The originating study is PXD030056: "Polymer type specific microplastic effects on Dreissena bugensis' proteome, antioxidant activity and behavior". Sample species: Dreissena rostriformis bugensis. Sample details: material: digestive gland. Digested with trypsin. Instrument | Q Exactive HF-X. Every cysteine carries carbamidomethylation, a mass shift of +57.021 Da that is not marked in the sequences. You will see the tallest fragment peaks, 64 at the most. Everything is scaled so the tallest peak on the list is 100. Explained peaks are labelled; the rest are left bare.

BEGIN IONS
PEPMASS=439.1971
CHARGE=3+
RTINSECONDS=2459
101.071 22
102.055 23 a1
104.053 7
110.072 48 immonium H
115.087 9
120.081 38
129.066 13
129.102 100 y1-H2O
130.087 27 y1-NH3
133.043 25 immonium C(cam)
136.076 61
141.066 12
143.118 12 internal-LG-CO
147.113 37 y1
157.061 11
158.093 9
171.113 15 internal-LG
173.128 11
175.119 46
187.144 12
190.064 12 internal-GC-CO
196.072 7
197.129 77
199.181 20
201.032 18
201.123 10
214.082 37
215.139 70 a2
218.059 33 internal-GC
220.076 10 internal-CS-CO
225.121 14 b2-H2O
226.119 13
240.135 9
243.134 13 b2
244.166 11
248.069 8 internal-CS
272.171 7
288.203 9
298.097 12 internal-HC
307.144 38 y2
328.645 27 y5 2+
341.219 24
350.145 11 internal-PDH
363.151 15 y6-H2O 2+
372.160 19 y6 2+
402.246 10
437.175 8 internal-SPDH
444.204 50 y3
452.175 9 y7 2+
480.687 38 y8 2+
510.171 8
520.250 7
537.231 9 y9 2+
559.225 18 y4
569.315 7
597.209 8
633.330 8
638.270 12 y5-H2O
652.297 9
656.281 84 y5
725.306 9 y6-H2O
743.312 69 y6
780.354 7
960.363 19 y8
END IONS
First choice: ELLGCSPDHCK [secure]
Monoisotopic mass: 1314.5697 Da
Mass error: -0.1 ppm
Explained intensity: 62%
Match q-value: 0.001
Precursor neutral mass: 1314.569 Da
Cleavage: one end was not made by the enzyme
Order not fixed by the main ion series: E1-L2